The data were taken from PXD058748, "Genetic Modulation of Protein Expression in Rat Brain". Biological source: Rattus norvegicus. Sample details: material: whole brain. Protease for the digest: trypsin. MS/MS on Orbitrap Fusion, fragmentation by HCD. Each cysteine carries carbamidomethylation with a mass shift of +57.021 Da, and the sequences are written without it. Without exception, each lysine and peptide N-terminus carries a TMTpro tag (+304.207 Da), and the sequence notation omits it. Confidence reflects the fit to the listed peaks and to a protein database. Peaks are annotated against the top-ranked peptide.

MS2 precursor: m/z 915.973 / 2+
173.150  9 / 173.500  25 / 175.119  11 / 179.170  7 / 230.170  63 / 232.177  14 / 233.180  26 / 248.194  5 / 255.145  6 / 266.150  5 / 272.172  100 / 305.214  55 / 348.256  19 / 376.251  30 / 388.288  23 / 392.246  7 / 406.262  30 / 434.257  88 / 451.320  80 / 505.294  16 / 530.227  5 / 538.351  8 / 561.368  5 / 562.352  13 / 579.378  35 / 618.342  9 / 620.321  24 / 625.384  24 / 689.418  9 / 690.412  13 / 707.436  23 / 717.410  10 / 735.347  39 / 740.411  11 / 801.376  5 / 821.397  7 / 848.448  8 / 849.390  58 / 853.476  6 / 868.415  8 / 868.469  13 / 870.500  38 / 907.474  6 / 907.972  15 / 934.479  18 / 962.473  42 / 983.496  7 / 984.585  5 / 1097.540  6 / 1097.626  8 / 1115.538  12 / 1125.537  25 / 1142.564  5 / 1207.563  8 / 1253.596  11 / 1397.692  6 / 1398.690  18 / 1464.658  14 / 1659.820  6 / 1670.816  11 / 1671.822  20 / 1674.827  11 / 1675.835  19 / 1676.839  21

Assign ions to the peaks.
[(451.320, "y1"), (538.351, "y2"), (625.384, "y3"), (740.411, "y4"), (868.469, "y5"), (983.496, "y6"), (1397.692, "y10"), (434.257, "b1"), (618.342, "b3"), (717.410, "b4"), (848.448, "b5"), (406.262, "a1"), (689.418, "a4"), (530.227, "int PSVMD"), (305.214, "whole tag")]

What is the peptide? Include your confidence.
EPSVMDQDSSK, 99%

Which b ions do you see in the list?
b1, b3, b4 and b5.

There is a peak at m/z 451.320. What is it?
m/z 451.320 is labelled y1, which refers to the last residue (K), charge 1+.

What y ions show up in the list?
y1, y2, y3, y4, y5, y6 and y10.

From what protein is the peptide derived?
E3 ubiquitin-protein ligase Praja-2 (Pja2, Q63364), residues 8 to 18.